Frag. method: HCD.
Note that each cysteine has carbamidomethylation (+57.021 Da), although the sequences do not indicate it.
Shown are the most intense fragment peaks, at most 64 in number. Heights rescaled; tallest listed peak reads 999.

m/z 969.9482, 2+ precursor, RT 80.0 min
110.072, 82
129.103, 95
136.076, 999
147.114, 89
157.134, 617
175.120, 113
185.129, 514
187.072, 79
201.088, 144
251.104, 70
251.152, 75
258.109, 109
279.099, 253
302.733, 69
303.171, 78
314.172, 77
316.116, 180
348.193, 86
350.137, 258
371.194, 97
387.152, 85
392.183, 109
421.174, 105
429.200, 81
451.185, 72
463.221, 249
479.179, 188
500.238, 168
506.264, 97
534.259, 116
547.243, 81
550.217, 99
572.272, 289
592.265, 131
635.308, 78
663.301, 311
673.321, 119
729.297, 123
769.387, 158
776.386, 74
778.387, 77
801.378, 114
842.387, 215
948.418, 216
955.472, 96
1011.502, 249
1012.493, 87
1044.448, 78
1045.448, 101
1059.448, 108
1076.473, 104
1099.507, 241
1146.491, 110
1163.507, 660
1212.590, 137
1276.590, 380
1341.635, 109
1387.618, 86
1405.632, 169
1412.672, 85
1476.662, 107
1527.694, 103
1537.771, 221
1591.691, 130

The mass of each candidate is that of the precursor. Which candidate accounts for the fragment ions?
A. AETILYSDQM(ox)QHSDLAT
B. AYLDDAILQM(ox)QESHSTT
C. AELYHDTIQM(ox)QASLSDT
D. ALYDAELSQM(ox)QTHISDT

Answer: D (ALYDAELSQM(ox)QTHISDT).

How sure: 99%
Peaks accounted for:
136.076  imm. Y
1163.507  y10
157.134  a2
185.129  b2
1276.590  y11
663.301  b6
572.272  y5
350.137  int. YDA
279.099  int. YD
463.221  b4
1099.507  y10-64
948.418  y8
479.179  int. YDAE
316.116  int. DAE
1405.632  y12
201.088  int. AE
1212.590  y11-64
1591.691  y14
673.321  y6
534.259  b5
801.378  y7
392.183  int. LYD
1341.635  y12-64
1059.448  y9-17
1476.662  y13
1076.473  y9
1527.694  y14-64
506.264  a5
348.193  b3
1387.618  y12-18
1412.672  y13-64
110.072  imm. H
429.200  int. DAEL
187.072  int. DA
635.308  a6
314.172  int. AEL
251.152  int. HI
776.386  b7
251.104  int. YD-28